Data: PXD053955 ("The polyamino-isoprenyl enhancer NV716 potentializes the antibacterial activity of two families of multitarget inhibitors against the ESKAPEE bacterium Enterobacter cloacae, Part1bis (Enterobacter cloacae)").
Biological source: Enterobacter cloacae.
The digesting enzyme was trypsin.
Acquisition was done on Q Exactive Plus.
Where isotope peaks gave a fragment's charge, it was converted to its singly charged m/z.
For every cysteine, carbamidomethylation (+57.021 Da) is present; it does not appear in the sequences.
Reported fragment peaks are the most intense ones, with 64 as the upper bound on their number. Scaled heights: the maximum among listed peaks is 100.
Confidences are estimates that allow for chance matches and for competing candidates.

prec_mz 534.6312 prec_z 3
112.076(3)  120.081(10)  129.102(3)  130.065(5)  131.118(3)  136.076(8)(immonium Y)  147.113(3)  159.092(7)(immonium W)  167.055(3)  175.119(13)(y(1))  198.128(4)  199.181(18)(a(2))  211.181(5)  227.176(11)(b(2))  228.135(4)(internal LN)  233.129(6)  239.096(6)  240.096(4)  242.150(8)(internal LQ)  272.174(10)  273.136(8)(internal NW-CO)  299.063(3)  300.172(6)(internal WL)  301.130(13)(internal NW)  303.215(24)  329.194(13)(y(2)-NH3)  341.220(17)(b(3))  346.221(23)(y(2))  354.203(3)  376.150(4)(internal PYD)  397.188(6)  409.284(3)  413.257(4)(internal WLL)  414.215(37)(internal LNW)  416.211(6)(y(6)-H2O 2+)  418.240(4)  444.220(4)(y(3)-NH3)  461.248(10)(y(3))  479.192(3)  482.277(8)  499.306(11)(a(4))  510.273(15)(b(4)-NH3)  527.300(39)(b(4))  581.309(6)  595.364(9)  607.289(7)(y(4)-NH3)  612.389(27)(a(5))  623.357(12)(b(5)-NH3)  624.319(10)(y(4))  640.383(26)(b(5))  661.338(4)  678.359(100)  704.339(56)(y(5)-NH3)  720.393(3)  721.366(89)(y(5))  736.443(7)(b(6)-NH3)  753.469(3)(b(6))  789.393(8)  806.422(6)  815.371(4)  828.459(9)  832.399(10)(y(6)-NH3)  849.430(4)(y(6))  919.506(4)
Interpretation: ILNWLLQPYDK[+43.0058]R - fairly confident, 90%
PTMs: carbamylation on K11 | Molecular formula: C75H116N20O19 | Mass error: -0.5 ppm | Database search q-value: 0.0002 | Protein: DEAD/DEAH box helicase family protein (HWQ14_10605, A0A7H8UE78) | Location: 341-352 | Species: Enterobacter cloacae | Neutral mass: 1600.872 Da | Order not fixed by the main ion series: none